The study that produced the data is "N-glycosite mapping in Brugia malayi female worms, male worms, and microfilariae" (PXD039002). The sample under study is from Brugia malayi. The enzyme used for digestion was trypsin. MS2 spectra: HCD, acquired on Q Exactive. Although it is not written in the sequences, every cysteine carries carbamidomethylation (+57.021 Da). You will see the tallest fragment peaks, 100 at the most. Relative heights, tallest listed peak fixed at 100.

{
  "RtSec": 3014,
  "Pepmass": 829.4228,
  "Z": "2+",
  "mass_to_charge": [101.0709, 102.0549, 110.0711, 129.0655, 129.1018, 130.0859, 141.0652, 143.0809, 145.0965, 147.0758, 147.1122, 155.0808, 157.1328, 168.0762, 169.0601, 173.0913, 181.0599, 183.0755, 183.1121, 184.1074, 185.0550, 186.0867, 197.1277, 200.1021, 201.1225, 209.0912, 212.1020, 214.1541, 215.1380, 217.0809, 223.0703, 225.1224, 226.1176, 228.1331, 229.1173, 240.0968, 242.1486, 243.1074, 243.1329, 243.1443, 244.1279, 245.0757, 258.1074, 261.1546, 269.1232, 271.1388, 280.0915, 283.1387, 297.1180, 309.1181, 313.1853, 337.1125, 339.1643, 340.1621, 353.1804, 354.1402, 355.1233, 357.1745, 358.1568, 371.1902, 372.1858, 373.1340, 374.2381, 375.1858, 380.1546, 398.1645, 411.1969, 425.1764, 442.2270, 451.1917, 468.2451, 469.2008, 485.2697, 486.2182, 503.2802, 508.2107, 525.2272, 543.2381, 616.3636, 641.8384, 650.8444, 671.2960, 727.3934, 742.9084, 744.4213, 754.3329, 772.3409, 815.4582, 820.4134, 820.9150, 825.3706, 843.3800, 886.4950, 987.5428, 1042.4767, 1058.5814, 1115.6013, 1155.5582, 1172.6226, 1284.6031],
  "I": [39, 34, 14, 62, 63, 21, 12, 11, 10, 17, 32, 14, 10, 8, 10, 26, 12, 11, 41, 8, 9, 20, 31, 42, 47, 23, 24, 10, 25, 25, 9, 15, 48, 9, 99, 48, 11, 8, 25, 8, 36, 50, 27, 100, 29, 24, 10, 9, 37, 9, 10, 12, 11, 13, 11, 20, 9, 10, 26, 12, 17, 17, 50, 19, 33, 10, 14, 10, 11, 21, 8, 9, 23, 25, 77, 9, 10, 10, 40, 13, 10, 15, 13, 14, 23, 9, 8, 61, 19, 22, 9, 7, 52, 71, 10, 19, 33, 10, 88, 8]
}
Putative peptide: LDEQGGATAAQIEINK, 50%; else LDEQGGATAAQIELNK, 50%
These differ only by I and L, which have the same mass.
Fragment matches (first sequence): 101.0709: Imm-Q, 102.0549: Imm-E, 129.0655: int. GA, 129.1018: y1-H2O, 130.0859: y1-NH3, 143.0809: int. AA, 145.0965: int. AT-CO, 147.1122: y1, 155.0808: int. AT-H2O, 173.0913: int. AT, 186.0867: int. QG, 200.1021: int. AQ, 201.1225: a2, 214.1541: int. QI-CO, 215.1380: int. IE-CO, 217.0809: int. DE-CO, 225.1224: int. IE-H2O, 228.1331: int. IN, 229.1173: b2, 240.0968: int. EQ-H2O, 242.1486: int. QI, 243.1074: int. QGG, 243.1329: int. IE, 243.1443: y2-H2O, 244.1279: y2-NH3, 245.0757: int. DE, 258.1074: int. EQ, 261.1546: y2, 271.1388: int. AAQ, 313.1853: int. AQI, 339.1643: int. EIN-H2O, 353.1804: int. QIE-H2O, 355.1233: int. DEQ-H2O, 357.1745: int. EIN, 358.1568: b3, 371.1902: int. QIE, 372.1858: int. TAAQ, 373.1340: int. DEQ, 374.2381: y3, 442.2270: int. AQIE, 485.2697: y4-H2O, 486.2182: b4, 503.2802: y4, 525.2272: b5-H2O, 543.2381: b5, 616.3636: y5, 641.8384: y13-H2O++, 650.8444: y13++, 671.2960: b7, 727.3934: y6-NH3, 744.4213: y6, 754.3329: b8-H2O, 772.3409: b8, 815.4582: y7, 820.4134: prec-H2O++, 820.9150: prec-H2O++ iso1, 825.3706: b9-H2O, 843.3800: b9, 886.4950: y8, 987.5428: y9, 1042.4767: b11, 1058.5814: y10, 1115.6013: y11, 1155.5582: b12, 1172.6226: y12, 1284.6031: b13